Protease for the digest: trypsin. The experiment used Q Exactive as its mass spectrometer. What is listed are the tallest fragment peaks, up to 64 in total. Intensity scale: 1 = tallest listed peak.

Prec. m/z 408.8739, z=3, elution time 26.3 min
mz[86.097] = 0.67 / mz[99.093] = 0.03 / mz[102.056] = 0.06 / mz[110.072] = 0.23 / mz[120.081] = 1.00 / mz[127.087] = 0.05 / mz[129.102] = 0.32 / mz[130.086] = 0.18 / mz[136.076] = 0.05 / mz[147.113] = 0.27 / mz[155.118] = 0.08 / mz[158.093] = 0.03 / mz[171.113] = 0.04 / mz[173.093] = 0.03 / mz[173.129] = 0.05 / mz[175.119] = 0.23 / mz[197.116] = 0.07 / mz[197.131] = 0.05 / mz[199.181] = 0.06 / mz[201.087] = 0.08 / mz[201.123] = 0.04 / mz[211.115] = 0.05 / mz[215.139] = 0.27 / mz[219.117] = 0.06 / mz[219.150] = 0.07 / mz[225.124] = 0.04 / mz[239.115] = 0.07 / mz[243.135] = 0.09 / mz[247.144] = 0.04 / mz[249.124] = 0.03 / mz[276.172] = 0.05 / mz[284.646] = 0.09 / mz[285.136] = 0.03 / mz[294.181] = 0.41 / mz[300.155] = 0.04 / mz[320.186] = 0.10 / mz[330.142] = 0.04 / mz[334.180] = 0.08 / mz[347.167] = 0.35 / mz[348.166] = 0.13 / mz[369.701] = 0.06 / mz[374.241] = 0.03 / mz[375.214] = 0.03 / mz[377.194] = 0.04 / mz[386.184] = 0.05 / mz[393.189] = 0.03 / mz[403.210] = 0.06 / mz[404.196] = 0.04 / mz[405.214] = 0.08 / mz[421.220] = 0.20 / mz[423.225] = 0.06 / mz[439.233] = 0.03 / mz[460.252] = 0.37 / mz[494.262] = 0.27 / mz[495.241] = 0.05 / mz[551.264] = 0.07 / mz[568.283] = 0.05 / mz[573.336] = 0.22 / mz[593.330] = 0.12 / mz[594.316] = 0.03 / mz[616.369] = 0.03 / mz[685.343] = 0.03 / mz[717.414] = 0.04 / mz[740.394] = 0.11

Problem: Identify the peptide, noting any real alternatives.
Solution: M(ox)VTHFVAEFK, probability 0.99

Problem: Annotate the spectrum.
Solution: 102.056 is imm E; 110.072 is imm H; 120.081 is imm F; 129.102 is y1-H2O; 130.086 is y1-NH3; 147.113 is y1; 219.117 is a2; 276.172 is y2-H2O; 294.181 is y2; 300.155 is internal VAE; 386.184 is internal THF; 405.214 is y3-H2O; 421.220 is b4-CH4SO; 423.225 is y3; 439.233 is y7(2+); 494.262 is y4; 593.330 is y5; 740.394 is y6